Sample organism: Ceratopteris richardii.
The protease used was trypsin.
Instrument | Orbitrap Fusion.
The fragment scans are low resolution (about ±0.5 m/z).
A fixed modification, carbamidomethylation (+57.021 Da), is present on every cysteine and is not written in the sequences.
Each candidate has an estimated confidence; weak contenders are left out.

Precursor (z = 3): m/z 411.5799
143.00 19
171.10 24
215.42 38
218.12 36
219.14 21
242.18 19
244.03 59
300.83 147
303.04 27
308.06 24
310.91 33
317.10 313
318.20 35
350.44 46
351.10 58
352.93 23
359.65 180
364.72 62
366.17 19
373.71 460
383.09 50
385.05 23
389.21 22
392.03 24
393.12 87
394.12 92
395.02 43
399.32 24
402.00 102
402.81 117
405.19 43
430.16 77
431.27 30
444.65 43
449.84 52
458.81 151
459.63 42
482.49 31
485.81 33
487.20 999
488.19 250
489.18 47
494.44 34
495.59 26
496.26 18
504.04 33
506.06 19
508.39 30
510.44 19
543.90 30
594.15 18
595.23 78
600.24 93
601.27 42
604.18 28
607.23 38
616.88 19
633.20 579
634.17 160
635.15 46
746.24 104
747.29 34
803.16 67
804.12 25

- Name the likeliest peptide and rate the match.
  KLFDELGIVAK
Est. probability: 99%

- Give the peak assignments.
  y2 at 218.12, y3 at 317.10, y4 at 430.16, y5 at 487.20, y6 at 600.24, y6^2 at 300.83, b3 at 389.21, b5 at 633.20, b6 at 746.24, b6^2 at 373.71, b7^2 at 402.00, b8^2 at 458.81, b7-H2O^2 at 393.12, y4 M+1 at 431.27, y5 M+1 at 488.19, y6 M+1 at 601.27, b5 M+1 at 634.17, b6 M+1 at 747.29